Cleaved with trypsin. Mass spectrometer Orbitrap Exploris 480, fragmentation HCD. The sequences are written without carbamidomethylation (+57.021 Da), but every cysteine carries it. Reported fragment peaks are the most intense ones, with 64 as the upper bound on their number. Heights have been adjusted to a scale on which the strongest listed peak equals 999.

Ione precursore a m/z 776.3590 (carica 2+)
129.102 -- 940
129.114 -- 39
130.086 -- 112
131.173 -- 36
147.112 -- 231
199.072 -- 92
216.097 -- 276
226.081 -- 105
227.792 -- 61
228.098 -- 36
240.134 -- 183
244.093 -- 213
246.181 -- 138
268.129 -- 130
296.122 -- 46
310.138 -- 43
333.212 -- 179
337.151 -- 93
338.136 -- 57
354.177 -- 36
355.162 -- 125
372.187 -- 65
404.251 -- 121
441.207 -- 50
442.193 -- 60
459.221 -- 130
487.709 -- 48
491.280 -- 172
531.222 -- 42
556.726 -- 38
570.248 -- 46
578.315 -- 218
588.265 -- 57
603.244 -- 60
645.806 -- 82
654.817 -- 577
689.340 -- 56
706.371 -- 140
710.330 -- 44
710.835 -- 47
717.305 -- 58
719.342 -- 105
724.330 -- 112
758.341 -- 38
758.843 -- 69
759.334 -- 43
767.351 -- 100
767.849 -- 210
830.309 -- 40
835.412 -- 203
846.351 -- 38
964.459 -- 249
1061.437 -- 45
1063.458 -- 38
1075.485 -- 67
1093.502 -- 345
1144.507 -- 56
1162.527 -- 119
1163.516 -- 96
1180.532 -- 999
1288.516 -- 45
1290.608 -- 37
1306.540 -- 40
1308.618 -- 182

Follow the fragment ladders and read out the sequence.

In neutral form, the 2+ precursor at m/z 776.3590 has a mass of 1550.703 Da.

y fragments, read from the C-terminus, starting with one water and one proton (19.018):
y1 147.112: +128.094 = K
y2 246.181: +99.069 = V
y3 333.212: +87.031 = S
y4 404.251: +71.039 = A
y5 491.280: +87.029 = S
y6 578.315: +87.035 = S
y7 706.371: +128.056 = Q
y8 835.412: +129.041 = E
y9 964.459: +129.047 = E
y10 1093.502: +129.043 = E
y11 1180.532: +87.030 = S
y12 1308.618: +128.086 = K
Final y -> MH+: 243.09 = a gap (could be D + Q, or E + N, or G + W, in either order)

Take a proton (1.007) as the start and read the b series from the N-terminus:
b2 244.093: +243.086 = a gap (could be D + Q, or E + N, or G + W, in either order)
b3 372.187: +128.094 = K
b4 459.221: +87.034 = S
b5 588.265: +129.044 = E
b6 717.305: +129.040 = E
b7 846.351: +129.046 = E
b9 1061.437: +215.086 = a gap (could be N + T, or Q + S, in either order)
b ion 1306.540: +245.103 = a gap (could be M + N, in either order)
End of the b ladder to MH+ - H2O: 227.16 = a gap (could be K + V, in either order)

The steps fix [243.086]KSEEEQSSASVK, where a mass stands for residues that they leave open.

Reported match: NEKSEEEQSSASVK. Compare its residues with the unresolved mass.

NE accounts for the 243.086 gap (calc. 243.086).
The peptide's calculated mass is 1550.706 Da.

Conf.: very strong
Peak annotations:
m/z 1180.532: y11
m/z 129.102: y1-H2O
m/z 654.817: y12^2
m/z 1093.502: y10
m/z 216.097: a2
m/z 964.459: y9
m/z 147.112: y1
m/z 578.315: y6
m/z 244.093: b2
m/z 767.849: parent-NH3^2
m/z 835.412: y8
m/z 1308.618: y12
m/z 333.212: y3
m/z 491.280: y5
m/z 706.371: y7
m/z 246.181: y2
m/z 459.221: b4
m/z 355.162: b3-NH3
m/z 404.251: y4
m/z 1162.527: y11-H2O
m/z 130.086: y1-NH3
m/z 719.342: y13^2
m/z 226.081: b2-H2O
m/z 767.351: parent-H2O^2
m/z 1163.516: y11-NH3
m/z 645.806: y12-H2O^2
m/z 1075.485: y10-H2O
m/z 372.187: b3
m/z 442.193: b4-NH3
m/z 717.305: b6
m/z 588.265: b5
m/z 689.340: y7-NH3
m/z 441.207: b4-H2O
m/z 487.709: b8^2
m/z 710.835: y13-H2O^2 M+1
m/z 570.248: b5-H2O
m/z 1288.516: b12-H2O
m/z 1061.437: b9
m/z 710.330: y13-H2O^2
m/z 531.222: b9^2
m/z 1306.540: b12
m/z 846.351: b7
m/z 1290.608: y12-H2O
m/z 354.177: b3-H2O